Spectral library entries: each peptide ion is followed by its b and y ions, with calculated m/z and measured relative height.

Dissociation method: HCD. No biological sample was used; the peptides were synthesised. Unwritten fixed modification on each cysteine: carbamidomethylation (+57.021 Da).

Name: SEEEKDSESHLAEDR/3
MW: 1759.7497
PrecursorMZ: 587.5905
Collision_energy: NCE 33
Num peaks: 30
175.119 34 y1
217.082 65 b2
290.146 37 y2
346.124 18 b3
370.688 25 y6(2+)
414.204 29 y7(2+)
419.188 16 y3
475.167 7 b4
478.725 2 y8(2+)
490.226 99 y4
522.241 22 y9(2+)
579.755 52 y10(2+)
603.310 100 y5
636.273 6 b11(2+)
643.802 47 y11(2+)
671.792 4 b12(2+)
708.323 31 y12(2+)
718.289 9 b6
736.313 5 b13(2+)
740.369 18 y6
772.845 35 y13(2+)
793.826 7 b14(2+)
805.321 8 b7
827.401 19 y7
837.366 4 y14(2+)
934.364 9 b8
956.443 6 y8
1021.396 17 b9
1043.475 10 y9
1158.502 15 y10

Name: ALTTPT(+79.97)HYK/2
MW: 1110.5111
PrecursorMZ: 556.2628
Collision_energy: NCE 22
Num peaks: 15
147.113 6 y1
185.128 48 b2
286.176 22 b3
310.176 5 y2
363.155 5 y5(2+)
387.224 6 b4
413.678 7 y6(2+)
447.235 4 y3
464.202 65 y7(2+)
520.744 16 y8(2+)
725.302 54 y5
802.349 4 b7
826.349 37 y6
927.397 100 y7
965.413 7 b8

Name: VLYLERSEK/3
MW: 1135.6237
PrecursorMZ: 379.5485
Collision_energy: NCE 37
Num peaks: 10
147.113 18 y1
213.160 9 b2
276.155 3 y2
363.187 9 y3
381.211 9 y6(2+)
462.743 6 y7(2+)
519.289 21 y4
648.331 70 y5
761.415 100 y6
924.479 27 y7

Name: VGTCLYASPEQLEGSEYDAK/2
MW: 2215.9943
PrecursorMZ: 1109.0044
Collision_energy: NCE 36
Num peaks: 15
147.113 26 y1
157.097 18 b2
218.150 65 y2
258.145 16 b3
333.177 42 y3
418.175 22 b4
496.240 51 y4
625.283 23 y5
712.315 34 y6
769.336 100 y7
898.379 40 y8
1011.463 38 y9
1139.521 13 y10
1365.617 49 y12
1452.649 21 y13